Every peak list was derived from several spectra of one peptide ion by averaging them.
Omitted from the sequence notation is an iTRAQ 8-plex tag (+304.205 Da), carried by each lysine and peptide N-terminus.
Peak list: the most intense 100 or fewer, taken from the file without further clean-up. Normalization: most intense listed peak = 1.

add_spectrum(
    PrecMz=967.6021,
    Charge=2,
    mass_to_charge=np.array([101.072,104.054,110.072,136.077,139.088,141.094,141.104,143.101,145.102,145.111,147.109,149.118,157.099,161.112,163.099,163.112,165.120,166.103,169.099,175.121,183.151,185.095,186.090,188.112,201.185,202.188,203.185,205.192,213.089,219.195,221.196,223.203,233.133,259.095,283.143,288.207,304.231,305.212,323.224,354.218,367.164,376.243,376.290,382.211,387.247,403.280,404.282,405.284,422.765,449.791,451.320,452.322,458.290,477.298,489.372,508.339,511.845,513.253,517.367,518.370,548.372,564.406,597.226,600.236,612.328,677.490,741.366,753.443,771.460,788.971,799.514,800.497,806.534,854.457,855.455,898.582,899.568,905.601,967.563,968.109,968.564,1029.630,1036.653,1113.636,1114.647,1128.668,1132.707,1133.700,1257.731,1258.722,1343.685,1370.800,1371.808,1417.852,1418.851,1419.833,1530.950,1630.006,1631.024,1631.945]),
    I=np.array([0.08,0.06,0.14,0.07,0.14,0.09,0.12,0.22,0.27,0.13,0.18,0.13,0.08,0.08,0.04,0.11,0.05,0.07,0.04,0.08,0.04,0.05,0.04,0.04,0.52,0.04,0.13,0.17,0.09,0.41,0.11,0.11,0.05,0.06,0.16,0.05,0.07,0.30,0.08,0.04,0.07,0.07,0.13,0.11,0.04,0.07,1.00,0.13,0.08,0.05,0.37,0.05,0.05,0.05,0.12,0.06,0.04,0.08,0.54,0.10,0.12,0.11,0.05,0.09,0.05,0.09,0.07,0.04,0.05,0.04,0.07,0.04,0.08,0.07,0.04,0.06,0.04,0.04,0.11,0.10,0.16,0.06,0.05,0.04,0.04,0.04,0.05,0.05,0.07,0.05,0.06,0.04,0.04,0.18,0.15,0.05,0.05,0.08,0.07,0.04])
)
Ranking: {"VLPGQVMVELIK": 0.99}
Molecular formula: C75[13C]14H156N20[15N]2O22S
Matched intensity: 42%
Bonds covered: 9 of 11
Assignments: 101.07 imm(Q), 104.05 imm(M), 283.14 int(PGQ), 305.21 whole tag, 376.29 a1, 382.21 int(PGQV), 404.28 b1, 405.28 b1 13C, 451.32 y1, 452.32 y1 13C, 489.37 a2, 513.25 int(PGQVM), 517.37 b2, 518.37 b2 13C, 564.41 y2, 612.33 int(PGQVMV), 677.49 y3, 799.51 b5, 806.53 y4, 898.58 b6, 905.60 y5, 1029.63 b7, 1036.65 y6, 1128.67 b8, 1257.73 b9, 1258.72 b9 13C, 1370.80 b10, 1371.81 b10 13C, 1417.85 y10, 1418.85 y10 13C, 1419.83 y10 13C2, 1530.95 y11

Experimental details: Sample source (organism): Escherichia coli. The method of fragmentation was HCD.